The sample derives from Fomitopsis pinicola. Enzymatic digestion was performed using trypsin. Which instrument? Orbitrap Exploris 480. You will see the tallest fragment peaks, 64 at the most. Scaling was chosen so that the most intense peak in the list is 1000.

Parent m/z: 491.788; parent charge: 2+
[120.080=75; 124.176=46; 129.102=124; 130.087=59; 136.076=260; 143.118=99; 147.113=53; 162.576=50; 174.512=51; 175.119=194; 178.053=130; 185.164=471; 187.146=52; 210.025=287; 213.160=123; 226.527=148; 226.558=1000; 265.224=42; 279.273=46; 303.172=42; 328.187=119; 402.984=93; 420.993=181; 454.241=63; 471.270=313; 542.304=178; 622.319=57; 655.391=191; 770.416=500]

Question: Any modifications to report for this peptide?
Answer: The answer is no.

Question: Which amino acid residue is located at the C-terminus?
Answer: R, arginine.

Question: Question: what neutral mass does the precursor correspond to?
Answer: Neutral mass: 981.561 Da; formula: (m/z − 1.00728) × 2.

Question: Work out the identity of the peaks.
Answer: 175.119: y1, 185.164: a2, 213.160: b2, 328.187: b3, 454.241: y4-17, 471.270: y4, 542.304: y5, 655.391: y6, 770.416: y7

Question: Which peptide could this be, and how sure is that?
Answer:
1. LVDLAPAQR: 0.99

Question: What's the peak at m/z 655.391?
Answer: That peak, m/z 655.391, is y6: the last 6 residues (LAPAQR), charge 1+.

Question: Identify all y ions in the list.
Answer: y1, y4, y5, y6 and y7.

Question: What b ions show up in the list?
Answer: b2 and b3.